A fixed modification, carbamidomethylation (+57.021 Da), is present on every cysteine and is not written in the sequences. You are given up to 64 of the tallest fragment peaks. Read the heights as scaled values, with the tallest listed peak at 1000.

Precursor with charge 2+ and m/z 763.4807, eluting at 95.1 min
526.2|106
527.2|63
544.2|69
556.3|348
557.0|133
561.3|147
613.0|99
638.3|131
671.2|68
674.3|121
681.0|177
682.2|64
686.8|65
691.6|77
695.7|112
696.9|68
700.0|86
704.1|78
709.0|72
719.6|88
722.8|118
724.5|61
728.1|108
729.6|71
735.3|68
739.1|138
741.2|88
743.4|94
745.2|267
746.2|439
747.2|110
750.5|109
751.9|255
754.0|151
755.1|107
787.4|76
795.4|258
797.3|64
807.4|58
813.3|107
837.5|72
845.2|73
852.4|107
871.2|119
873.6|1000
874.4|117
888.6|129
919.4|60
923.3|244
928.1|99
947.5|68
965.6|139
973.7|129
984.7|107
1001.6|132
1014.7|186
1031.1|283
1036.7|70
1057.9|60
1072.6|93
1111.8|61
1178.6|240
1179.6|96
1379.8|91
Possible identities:
1) VQLLALTLLETAIK, probability 0.99
Modifications: none | Chemical formula: C71H128N16O20 | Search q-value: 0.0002
Annotation:
561.3	y5
674.3	y6
787.4	y7
888.6	y8
1001.6	y9
1072.6	y10
638.3	b6
852.4	b8
965.6	b9
1379.8	b13
544.2	y5-NH3
947.5	b9-H2O
1178.6	b11-NH3
1179.6	b11-NH3 13C

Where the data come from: The digest was prepared with trypsin. Peptides were fragmented with CID. Low-resolution MS/MS; allow 0.5 m/z on fragment masses.